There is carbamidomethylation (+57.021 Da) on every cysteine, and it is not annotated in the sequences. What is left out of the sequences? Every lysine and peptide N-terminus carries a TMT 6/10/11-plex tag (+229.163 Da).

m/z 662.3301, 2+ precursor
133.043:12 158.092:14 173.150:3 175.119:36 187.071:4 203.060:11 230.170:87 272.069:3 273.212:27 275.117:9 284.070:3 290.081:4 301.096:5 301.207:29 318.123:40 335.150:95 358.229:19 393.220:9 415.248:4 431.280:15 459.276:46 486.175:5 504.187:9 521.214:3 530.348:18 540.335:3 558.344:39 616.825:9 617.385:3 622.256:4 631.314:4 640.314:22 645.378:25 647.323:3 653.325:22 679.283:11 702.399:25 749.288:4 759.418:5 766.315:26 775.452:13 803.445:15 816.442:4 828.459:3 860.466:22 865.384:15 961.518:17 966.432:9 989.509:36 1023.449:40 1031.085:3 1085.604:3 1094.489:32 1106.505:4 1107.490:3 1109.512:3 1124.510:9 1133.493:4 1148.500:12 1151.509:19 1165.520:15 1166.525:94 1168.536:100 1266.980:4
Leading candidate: AGTVSGTGECR (prob. 99%)
Bonds covered: 10 of 10
Protein's organism: Homo sapiens
Neutral mass: 1322.646 Da
Order taken from the database: none
Ions assigned:
ion	m/z
y1	175.119
y2	335.150
y4	521.214
y5	622.256
y6	679.283
y7	766.315
y8	865.384
y9	966.432
y10	1023.449
b1	301.207
b2	358.229
b3	459.276
b4	558.344
b5	645.378
b6	702.399
b7	803.445
b8	860.466
b9	989.509
y1-NH3	158.092
y2-NH3	318.123
y4-NH3	504.187
y7-NH3	749.288
b4-H2O	540.335
a1	273.212
a3	431.280
a4	530.348
a5	617.385
a7	775.452
a9	961.518
precursor-H2O^2	653.325
GE internal	187.071
EC-H2O internal	272.069
EC internal	290.081
immonium C(cam)	133.043
tag ion	230.170

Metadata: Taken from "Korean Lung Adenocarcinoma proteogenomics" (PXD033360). The sample derives from Homo sapiens. The peptides come from proteins digested with trypsin. Instrument: Q Exactive; fragmentation: HCD.